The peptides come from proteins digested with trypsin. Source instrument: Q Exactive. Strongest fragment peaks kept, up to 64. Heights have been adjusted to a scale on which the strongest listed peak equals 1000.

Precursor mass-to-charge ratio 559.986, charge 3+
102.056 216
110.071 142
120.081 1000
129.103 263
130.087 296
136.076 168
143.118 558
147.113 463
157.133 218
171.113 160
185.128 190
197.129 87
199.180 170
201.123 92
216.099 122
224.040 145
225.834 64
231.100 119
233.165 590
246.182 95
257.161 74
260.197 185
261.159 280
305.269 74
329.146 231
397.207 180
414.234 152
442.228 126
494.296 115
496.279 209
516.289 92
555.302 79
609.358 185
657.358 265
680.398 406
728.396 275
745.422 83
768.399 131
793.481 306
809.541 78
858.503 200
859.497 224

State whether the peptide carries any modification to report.
No.

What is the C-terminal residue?
Lysine (K)

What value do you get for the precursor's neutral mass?
Neutral mass = 3 × (m/z − 1.00728) = 1676.936 Da.

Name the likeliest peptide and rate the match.
1. GLSQASLEVLAIVSYK	confident

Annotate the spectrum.
| m/z | ion |
|---|---|
| 102.056 | immonium E |
| 129.103 | y1-18 |
| 130.087 | y1-17 |
| 136.076 | immonium Y |
| 143.118 | a2 |
| 147.113 | y1 |
| 171.113 | b2 |
| 397.207 | y3 |
| 496.279 | y4 |
| 609.358 | y5 |
| 657.358 | b7 |
| 680.398 | y6 |
| 745.422 | y14-18^2+ |
| 793.481 | y7 |